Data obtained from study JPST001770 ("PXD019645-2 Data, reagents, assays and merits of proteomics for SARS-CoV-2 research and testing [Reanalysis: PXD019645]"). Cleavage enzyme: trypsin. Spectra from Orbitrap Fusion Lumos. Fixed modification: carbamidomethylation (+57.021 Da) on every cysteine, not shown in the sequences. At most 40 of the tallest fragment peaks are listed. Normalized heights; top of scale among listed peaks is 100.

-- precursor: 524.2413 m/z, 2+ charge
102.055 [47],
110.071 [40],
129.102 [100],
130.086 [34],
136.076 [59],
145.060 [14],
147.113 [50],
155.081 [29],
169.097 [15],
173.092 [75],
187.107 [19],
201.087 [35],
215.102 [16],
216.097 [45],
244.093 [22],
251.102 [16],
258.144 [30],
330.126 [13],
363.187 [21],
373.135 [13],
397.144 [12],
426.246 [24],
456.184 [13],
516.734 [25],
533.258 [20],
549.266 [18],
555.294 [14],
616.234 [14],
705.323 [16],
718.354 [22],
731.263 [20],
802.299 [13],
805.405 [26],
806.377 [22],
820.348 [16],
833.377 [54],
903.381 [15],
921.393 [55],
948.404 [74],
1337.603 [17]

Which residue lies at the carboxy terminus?
Lysine, symbol K.

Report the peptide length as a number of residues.
Peptide length = 9 residues.

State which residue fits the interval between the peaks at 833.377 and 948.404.
The separation is 115.027, consistent with aspartate (D) at residue mass 115.027.

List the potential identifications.
VDDYEHAAK (confidence 0.99)

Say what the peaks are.
102.06: immonium E; 110.07: immonium H; 129.10: y1-H2O; 130.09: y1-NH3; 136.08: immonium Y; 147.11: y1; 187.11: a2; 215.10: b2; 330.13: b3; 426.25: y4; 718.35: y6; 833.38: y7; 948.40: y8